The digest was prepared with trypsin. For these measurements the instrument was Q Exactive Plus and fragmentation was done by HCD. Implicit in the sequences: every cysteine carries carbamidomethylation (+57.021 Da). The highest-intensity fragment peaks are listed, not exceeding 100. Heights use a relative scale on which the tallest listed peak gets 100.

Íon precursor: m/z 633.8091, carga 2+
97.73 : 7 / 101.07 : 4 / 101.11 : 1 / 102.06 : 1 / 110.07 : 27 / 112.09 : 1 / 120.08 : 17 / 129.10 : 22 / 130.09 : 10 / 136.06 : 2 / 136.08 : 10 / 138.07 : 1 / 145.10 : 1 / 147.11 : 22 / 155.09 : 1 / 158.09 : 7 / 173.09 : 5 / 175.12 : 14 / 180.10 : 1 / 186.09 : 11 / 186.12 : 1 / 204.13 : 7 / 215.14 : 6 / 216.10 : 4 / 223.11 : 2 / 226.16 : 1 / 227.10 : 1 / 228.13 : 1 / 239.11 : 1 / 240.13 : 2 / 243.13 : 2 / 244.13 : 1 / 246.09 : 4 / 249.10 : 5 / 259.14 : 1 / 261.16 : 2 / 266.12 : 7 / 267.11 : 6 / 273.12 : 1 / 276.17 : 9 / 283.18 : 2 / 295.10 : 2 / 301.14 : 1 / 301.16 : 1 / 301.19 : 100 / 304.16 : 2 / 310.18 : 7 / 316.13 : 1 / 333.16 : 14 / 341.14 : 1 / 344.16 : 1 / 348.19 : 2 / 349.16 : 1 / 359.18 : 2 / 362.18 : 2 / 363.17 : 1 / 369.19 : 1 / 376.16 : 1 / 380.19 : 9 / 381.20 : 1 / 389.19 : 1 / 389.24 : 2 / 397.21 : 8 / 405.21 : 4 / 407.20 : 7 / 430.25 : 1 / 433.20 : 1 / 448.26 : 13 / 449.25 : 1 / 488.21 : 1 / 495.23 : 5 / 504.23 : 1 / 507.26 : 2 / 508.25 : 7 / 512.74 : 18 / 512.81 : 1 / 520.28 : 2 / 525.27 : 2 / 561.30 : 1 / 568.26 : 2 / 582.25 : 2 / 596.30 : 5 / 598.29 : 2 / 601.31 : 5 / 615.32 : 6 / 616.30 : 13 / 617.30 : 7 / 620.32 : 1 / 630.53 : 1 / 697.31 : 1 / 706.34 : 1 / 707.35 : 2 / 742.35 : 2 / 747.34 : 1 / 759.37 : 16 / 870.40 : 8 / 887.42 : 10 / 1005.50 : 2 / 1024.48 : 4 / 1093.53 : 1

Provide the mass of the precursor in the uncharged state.
Result 1265.604 Da; calc: (m/z − 1.00728) × 2.

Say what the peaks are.
y1+	147.11
y2+	310.18
y3+	397.21
y4+	525.27
y5+	596.30
y6+	759.37
y7+	887.42
y8+	1024.48
y8++	512.74
b2+	243.13
b3+	380.19
b4+	508.25
b6+	742.35
b7+	870.40
y1-H2O+	129.10
y1-NH3+	130.09
y4-H2O+	507.26
y8-NH3++	504.23
y9-H2O++	568.26
b3-H2O+	362.18
b6-NH3++	363.17
a2+	215.14
imm Q	101.07
imm K	101.11
imm E	102.06
imm H	110.07
imm Y	136.08

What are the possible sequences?
  LEHQYAQSYK: 99%

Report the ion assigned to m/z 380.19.
m/z 380.19 represents b3+, namely the first 3 residues (LEH), charge 1+.